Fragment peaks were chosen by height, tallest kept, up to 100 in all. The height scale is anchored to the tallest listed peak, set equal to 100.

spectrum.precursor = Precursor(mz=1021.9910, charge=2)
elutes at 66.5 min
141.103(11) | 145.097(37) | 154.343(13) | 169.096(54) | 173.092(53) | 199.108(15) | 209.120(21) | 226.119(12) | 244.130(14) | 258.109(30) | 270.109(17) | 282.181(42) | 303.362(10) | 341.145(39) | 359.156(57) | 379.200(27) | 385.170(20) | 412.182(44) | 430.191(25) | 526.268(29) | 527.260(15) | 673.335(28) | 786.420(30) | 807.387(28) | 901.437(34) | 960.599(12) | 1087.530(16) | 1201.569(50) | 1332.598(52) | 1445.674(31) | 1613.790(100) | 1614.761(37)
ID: TAADAPAIMNWDLFFTMK
Conf.: firm, 99%
Alternatives: none in contention
Modified residues: none
Precursor mass error: +1.6 ppm
Share of listed intensity explained: 86%
Bond coverage: 13 of 17
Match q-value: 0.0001
From protein: Prolyl endopeptidase-like (Prepl, Q8C167)
Residues the ladder does not order: T1-A2, P6-A7, T16-K18
Fragment annotation:
ion	m/z
internal AP-28	141.103
a_2	145.097
internal AP	169.096
b_2	173.092
b_3-18	226.119
b_3	244.130
internal AAD	258.109
internal PAI	282.181
b_4-18	341.145
b_4	359.156
y_3	379.200
b_5-18	412.182
b_5	430.191
y_4	526.268
internal PAIMN	527.260
y_5	673.335
y_6	786.420
y_13(2+)	807.387
y_7	901.437
y_8	1087.530
y_9	1201.569
y_10	1332.598
y_11	1445.674
y_13	1613.790

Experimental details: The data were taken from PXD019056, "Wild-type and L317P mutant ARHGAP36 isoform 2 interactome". Sample: Mus musculus. Recorded for this sample: strain: NIH-3T3; material: fibroblast cells; treatment: retroviral transduction of ARHGAP36-LAP; time: 24 hours after transduction; medium: DMEM with 10% calf serum; extract: LAP tandem affinity purification (anti-GFP and S-protein beads), on-bead digest. The proteins had been digested by trypsin.